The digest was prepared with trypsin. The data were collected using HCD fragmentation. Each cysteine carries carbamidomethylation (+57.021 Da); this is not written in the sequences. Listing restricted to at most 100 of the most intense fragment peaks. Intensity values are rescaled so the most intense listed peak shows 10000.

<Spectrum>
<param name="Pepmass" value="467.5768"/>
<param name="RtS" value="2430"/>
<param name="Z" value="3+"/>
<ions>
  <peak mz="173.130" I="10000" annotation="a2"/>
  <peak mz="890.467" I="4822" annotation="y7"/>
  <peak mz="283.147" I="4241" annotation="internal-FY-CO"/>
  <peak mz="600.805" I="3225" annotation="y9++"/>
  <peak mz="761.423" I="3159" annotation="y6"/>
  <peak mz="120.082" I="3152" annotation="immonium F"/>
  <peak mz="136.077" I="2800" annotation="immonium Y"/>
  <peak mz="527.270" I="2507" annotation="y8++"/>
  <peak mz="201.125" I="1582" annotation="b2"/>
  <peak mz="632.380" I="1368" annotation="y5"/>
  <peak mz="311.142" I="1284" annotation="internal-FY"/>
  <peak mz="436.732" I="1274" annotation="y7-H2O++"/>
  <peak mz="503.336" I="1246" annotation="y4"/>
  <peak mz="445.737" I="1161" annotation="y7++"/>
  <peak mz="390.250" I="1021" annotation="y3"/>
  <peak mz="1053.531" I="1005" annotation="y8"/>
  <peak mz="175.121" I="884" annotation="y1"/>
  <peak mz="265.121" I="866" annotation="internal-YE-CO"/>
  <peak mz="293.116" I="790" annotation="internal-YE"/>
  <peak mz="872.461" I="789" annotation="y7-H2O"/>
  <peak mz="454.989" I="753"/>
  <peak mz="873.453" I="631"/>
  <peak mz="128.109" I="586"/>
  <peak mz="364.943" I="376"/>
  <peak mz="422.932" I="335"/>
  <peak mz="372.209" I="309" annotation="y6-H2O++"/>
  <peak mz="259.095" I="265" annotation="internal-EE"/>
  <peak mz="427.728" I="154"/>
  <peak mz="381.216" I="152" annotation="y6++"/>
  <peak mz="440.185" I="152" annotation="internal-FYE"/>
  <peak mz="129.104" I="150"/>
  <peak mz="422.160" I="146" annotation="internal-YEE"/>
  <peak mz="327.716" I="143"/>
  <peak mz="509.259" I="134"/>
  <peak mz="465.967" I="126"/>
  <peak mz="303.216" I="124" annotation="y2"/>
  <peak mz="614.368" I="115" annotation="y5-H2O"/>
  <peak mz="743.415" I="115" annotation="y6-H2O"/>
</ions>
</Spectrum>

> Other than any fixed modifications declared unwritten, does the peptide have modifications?
Nope.

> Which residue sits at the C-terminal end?
Arginine, i.e. R.

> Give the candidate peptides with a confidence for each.
#1 SIFYEEELSKR - 0.99

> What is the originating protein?
Serine/threonine-protein kinase MRCK alpha (CDC42BPA, Q5VT25), residues 697 to 707.

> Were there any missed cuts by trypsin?
Cleavage did not occur after K10; the total is 1.

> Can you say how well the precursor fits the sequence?
m/z (calc) = 467.5734; error = +7.3 ppm.

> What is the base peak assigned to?
Peak at m/z 173.130, assigned a2: the first 2 residues (SI), charge 1+, minus CO.